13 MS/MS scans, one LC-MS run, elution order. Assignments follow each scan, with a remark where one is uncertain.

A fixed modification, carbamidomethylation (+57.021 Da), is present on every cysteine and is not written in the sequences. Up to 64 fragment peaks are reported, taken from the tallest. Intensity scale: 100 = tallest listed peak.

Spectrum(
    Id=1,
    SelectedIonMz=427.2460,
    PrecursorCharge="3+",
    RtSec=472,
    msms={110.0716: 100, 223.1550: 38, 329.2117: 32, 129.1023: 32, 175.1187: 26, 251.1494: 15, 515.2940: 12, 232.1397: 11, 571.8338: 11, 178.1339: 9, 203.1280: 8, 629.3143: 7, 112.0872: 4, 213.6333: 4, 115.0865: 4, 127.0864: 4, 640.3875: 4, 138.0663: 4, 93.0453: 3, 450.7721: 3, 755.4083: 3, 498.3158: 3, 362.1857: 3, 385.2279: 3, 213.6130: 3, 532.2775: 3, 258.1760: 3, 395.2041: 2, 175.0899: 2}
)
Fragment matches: 175.1187 (y1) | 258.1760 (y4++) | 329.2117 (y6++) | 450.7721 (y8++) | 515.2940 (y9++) | 571.8338 (y10++) | 251.1494 (b2) | 385.2279 (y3-NH3) | 498.3158 (y4-NH3) | 640.3875 (y6-NH3) | 755.4083 (y7-NH3) | 362.1857 (b3-H2O) | 223.1550 (a2) | 110.0716 (imm(H)) | 112.0872 (imm(R-NH3))
Hits:
- HIEKDAALARR	confident, 98%

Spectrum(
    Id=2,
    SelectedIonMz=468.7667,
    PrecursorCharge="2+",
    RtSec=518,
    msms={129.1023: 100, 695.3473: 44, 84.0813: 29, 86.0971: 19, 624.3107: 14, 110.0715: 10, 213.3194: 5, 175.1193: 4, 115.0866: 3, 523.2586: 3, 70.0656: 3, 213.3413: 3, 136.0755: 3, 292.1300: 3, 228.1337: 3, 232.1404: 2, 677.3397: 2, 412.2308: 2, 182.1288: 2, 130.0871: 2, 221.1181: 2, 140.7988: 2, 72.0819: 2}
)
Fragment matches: 175.1193 (y1) | 232.1404 (y2) | 523.2586 (y4) | 624.3107 (y5) | 695.3473 (y6) | 677.3397 (y6-H2O) | 84.0813 (imm(K-NH3)) | 86.0971 (imm(L/I)) | 136.0755 (imm(Y))
Hits:
- IKATYQGR	probable, 95%

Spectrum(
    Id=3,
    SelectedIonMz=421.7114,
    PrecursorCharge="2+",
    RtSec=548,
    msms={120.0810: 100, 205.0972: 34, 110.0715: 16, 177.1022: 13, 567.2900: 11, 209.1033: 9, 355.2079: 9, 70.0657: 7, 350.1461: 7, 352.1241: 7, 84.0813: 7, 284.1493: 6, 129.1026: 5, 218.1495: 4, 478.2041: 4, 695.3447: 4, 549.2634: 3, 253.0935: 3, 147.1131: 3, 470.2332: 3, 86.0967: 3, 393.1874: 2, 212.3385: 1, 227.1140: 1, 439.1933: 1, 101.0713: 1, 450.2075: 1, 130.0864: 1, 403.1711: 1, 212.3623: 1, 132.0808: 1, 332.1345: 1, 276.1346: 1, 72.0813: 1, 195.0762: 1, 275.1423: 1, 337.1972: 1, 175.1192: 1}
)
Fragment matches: none
Hits: not identified

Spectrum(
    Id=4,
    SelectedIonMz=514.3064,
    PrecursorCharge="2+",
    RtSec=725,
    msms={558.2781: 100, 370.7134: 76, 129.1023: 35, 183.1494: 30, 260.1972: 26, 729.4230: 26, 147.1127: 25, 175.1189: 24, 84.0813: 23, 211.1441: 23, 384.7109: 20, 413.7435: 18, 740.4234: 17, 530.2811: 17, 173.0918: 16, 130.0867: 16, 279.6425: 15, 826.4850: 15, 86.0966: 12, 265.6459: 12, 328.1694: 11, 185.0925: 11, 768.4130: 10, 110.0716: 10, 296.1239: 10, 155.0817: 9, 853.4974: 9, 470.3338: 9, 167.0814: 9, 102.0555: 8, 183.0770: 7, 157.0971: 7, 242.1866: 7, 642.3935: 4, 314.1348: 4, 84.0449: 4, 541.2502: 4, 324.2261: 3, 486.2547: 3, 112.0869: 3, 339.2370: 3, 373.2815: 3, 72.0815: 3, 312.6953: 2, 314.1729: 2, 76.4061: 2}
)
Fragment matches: 147.1127 (y1) | 260.1972 (y2) | 373.2815 (y3) | 470.3338 (y4) | 558.2781 (b4) | 279.6425 (b4++) | 328.1694 (b5++) | 768.4130 (b6) | 384.7109 (b6++) | 129.1023 (y1-H2O) | 130.0867 (y1-NH3) | 242.1866 (y2-H2O) | 853.4974 (y7-H2O) | 541.2502 (b4-NH3) | 530.2811 (a4) | 740.4234 (a6) | 324.2261 (int. PLL) | 84.0813 (imm(K-NH3)) | 86.0966 (imm(L/I)) | 110.0716 (imm(H)) | 112.0869 (imm(R-NH3))
Hits:
- RYTHPLLK	likely, 65%
- something unlisted	unlikely, 35%

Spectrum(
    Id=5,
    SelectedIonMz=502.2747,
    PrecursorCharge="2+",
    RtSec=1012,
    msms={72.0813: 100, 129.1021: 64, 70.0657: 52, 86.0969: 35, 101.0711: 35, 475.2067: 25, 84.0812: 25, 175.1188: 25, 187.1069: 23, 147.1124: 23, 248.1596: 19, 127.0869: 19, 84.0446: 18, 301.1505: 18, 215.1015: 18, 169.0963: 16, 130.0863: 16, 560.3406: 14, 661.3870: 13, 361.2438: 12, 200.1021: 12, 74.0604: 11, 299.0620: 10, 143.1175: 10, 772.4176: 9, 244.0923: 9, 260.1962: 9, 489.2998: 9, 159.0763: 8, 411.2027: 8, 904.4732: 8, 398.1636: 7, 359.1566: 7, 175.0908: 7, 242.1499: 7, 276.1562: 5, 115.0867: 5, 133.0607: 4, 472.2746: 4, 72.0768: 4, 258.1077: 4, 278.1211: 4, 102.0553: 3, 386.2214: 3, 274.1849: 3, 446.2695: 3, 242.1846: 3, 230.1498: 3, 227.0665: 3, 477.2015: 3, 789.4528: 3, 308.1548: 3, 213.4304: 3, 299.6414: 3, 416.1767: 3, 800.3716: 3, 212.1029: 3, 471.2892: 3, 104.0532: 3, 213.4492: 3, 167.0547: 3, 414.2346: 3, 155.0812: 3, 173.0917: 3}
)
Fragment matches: none
Hits: unassigned

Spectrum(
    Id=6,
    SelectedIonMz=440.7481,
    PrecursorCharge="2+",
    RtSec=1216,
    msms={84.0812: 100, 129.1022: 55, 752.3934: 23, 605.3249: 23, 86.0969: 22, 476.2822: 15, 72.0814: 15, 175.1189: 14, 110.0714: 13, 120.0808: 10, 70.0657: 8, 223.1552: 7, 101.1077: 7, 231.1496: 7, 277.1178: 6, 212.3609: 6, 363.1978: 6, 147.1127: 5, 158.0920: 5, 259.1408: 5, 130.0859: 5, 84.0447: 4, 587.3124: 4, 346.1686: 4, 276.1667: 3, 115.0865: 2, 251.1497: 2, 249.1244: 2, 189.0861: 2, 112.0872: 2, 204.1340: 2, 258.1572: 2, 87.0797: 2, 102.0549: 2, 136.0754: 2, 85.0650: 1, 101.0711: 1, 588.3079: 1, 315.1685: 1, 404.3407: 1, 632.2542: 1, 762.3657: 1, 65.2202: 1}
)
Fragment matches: 175.1189 (y1) | 276.1667 (y2) | 752.3934 (y6) | 605.3249 (b5) | 158.0920 (y1-NH3) | 258.1572 (y2-H2O) | 259.1408 (y2-NH3) | 587.3124 (b5-H2O) | 588.3079 (b5-NH3) | 101.1077 (a1) | 84.0447 (imm(E-H2O)) | 84.0812 (imm(K-NH3)) | 86.0969 (imm(L/I)) | 102.0549 (imm(E)) | 112.0872 (imm(R-NH3)) | 120.0808 (imm(F))
Hits:
- KLSEFTR	unlikely, 25%
- something unlisted	likely, 75%

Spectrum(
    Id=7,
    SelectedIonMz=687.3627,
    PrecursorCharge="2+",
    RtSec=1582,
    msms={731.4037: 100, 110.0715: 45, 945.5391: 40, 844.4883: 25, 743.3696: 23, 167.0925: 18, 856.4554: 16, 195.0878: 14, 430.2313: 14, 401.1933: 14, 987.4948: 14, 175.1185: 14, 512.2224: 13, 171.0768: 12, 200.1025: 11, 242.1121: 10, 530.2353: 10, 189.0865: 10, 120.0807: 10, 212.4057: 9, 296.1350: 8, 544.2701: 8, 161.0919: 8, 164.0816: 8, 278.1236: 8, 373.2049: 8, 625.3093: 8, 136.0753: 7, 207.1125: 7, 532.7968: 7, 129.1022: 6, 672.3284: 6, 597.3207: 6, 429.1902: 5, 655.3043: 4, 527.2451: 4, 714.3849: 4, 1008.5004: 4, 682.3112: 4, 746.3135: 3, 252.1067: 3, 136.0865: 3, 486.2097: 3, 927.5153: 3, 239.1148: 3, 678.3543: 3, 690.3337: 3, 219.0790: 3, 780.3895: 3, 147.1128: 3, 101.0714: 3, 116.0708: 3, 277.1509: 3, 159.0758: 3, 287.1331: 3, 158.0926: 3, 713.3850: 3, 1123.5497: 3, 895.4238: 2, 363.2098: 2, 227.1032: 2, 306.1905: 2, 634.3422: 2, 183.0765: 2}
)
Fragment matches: 175.1185 (y1) | 731.4037 (y7) | 844.4883 (y8) | 945.5391 (y9) | 429.1902 (b4) | 530.2353 (b5) | 158.0926 (y1-NH3) | 713.3850 (y7-H2O) | 714.3849 (y7-NH3) | 927.5153 (y9-H2O) | 532.7968 (y10-H2O++) | 512.2224 (b5-H2O) | 625.3093 (b6-H2O) | 207.1125 (a2) | 401.1933 (a4) | 678.3543 (p-H2O++) | 159.0758 (int. AS) | 167.0925 (int. GH-CO) | 195.0878 (int. GH) | 239.1148 (int. HT) | 278.1236 (int. GHT-H2O) | 296.1350 (int. GHT) | 373.2049 (int. TTVA) | 110.0715 (imm(H)) | 136.0753 (imm(Y))
Hits:
- AYGHTIPTTVASR	probable, 90%

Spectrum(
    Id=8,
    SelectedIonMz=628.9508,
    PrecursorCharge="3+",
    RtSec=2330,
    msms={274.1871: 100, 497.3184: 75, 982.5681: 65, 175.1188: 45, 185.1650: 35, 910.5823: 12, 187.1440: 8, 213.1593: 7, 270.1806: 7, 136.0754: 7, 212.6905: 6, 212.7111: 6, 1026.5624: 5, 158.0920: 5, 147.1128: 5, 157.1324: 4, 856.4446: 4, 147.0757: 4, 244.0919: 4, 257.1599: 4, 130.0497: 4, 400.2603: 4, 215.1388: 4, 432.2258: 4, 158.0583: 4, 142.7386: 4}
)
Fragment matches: none
Hits: none found

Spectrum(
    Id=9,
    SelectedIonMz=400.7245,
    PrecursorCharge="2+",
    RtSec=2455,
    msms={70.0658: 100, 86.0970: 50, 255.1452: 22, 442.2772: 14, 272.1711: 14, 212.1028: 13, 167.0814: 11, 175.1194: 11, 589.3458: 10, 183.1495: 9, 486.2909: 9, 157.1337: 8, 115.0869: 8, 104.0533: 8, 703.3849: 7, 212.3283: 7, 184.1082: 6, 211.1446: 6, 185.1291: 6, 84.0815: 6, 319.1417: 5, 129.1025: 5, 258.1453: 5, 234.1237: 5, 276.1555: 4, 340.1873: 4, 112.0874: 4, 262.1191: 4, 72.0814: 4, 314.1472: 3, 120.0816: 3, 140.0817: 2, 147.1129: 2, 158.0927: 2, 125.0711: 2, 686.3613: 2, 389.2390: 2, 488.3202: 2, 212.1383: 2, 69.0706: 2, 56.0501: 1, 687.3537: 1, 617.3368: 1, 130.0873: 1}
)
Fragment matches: 175.1194 (y1) | 272.1711 (y2) | 442.2772 (y4) | 589.3458 (y5) | 703.3849 (y6) | 212.1028 (b2) | 158.0927 (y1-NH3) | 255.1452 (y2-NH3) | 686.3613 (y6-NH3) | 184.1082 (a2) | 183.1495 (int. IP-CO) | 211.1446 (int. IP) | 234.1237 (int. NF-CO) | 262.1191 (int. NF) | 319.1417 (int. NFG) | 70.0658 (imm(P)) | 86.0970 (imm(L/I)) | 112.0874 (imm(R-NH3)) | 120.0816 (imm(F))
Hits:
- PNFGIPR	probable, 85%
- something unlisted	unlikely, 15%

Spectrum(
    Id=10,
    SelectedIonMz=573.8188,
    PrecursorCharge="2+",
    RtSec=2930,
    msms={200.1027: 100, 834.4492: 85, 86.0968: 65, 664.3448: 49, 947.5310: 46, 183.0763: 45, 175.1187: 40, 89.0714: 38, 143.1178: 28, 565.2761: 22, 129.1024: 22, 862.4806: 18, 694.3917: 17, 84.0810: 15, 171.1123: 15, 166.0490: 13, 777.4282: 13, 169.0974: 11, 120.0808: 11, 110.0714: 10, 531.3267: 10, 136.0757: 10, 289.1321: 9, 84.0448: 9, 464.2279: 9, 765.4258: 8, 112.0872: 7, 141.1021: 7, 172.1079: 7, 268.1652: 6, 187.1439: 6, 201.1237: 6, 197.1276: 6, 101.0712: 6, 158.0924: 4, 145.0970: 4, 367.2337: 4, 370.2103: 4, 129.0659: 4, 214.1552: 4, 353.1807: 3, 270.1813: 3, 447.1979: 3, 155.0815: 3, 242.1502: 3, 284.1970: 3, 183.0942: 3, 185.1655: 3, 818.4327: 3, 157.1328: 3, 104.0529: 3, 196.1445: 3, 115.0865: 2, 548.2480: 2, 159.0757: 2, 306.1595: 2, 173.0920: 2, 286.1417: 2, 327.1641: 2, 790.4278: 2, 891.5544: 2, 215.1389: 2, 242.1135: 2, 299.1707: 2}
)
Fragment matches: none
Hits: no peptide assigned

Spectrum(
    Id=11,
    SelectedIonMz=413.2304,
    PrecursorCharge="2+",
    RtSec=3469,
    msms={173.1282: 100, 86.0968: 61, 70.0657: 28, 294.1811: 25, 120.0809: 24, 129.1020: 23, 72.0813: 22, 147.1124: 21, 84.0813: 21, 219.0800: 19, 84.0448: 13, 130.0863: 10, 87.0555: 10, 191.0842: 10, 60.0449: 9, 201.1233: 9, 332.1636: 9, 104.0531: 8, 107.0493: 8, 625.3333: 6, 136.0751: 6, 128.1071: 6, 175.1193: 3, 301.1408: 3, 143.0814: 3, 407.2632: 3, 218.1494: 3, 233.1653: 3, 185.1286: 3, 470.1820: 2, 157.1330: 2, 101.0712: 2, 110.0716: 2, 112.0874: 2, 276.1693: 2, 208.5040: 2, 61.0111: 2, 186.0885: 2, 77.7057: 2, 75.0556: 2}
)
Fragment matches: 147.1124 (y1) | 294.1811 (y2) | 407.2632 (y3) | 625.3333 (y5) | 201.1233 (b2) | 129.1020 (y1-H2O) | 130.0863 (y1-NH3) | 276.1693 (y2-H2O) | 60.0449 (a1) | 173.1282 (a2) | 191.0842 (int. SM-CO) | 219.0800 (int. SM) | 332.1636 (int. LSM) | 84.0813 (imm(K-NH3)) | 86.0968 (imm(L/I)) | 104.0531 (imm(M)) | 120.0809 (imm(F))
Hits:
- SLSMIFK	possible, 55%
- something unlisted	possible, 45%

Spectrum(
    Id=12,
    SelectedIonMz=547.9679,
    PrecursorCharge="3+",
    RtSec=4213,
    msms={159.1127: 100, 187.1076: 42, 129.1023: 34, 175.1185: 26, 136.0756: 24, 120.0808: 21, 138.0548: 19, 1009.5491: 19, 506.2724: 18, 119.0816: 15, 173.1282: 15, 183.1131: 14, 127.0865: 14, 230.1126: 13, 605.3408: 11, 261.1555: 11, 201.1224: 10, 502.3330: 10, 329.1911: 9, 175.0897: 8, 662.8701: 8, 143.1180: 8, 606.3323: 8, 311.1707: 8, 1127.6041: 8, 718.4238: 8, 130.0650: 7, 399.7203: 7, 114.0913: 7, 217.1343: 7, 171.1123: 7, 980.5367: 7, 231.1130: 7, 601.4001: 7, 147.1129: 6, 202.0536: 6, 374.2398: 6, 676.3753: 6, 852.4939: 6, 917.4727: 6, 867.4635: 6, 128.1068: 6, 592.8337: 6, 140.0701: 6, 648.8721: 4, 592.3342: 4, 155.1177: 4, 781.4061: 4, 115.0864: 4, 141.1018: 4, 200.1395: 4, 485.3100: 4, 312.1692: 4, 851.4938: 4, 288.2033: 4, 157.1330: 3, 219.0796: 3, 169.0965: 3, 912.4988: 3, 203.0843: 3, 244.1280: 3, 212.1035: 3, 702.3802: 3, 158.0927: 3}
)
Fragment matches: 147.1129 (y1) | 261.1555 (y2) | 374.2398 (y3) | 502.3330 (y4) | 601.4001 (y5) | 851.4938 (y7) | 980.5367 (y8) | 1127.6041 (y9) | 187.1076 (b2) | 129.1023 (y1-H2O) | 244.1280 (y2-NH3) | 485.3100 (y4-NH3) | 169.0965 (b2-H2O) | 159.1127 (a2) | 120.0808 (imm(F)) | 136.0756 (imm(Y))
Hits:
- SVVTQFESYVKLNK	confident, 99%

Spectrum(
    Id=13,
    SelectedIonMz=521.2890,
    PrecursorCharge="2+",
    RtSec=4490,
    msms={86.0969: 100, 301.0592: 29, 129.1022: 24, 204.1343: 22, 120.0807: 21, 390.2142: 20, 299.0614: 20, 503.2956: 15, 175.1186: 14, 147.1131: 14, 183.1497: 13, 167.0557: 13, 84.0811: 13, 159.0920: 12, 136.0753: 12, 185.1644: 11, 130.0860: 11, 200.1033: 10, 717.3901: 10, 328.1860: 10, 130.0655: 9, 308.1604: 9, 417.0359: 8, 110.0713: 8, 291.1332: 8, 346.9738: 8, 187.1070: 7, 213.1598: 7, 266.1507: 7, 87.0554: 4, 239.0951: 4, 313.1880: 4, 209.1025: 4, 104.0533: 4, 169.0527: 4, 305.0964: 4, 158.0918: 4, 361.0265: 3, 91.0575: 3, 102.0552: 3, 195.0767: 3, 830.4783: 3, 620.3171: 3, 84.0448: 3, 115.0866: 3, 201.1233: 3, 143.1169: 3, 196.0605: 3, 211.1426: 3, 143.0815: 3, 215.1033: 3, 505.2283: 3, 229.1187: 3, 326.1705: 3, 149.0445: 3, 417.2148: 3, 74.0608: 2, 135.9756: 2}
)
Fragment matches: 147.1131 (y1) | 204.1343 (y2) | 390.2142 (y3) | 503.2956 (y4) | 717.3901 (y6) | 830.4783 (y7) | 129.1022 (y1-H2O) | 130.0860 (y1-NH3) | 187.1070 (y2-NH3) | 195.0767 (b2-NH3) | 308.1604 (b3-NH3) | 87.0554 (a1) | 183.1497 (int. PI-CO) | 185.1644 (int. VI-CO) | 201.1233 (int. ID-CO) | 211.1426 (int. PI) | 213.1598 (int. VI) | 215.1033 (int. DV) | 229.1187 (int. ID) | 326.1705 (int. PID) | 328.1860 (int. IDV) | 84.0811 (imm(K-NH3)) | 86.0969 (imm(L/I)) | 159.0920 (imm(W))
Hits:
- NPIDVIWGK	probable, 90%

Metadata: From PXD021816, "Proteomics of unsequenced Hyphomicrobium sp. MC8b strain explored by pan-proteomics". Species of origin: Hyphomicrobium sp. MC8b. Experimental condition: strain: MC8b; material: cells; medium: mineral minimal medium; time: exponential phase; genome: PRJEB40967. Proteolytic enzyme: trypsin. The data come from Q Exactive HF.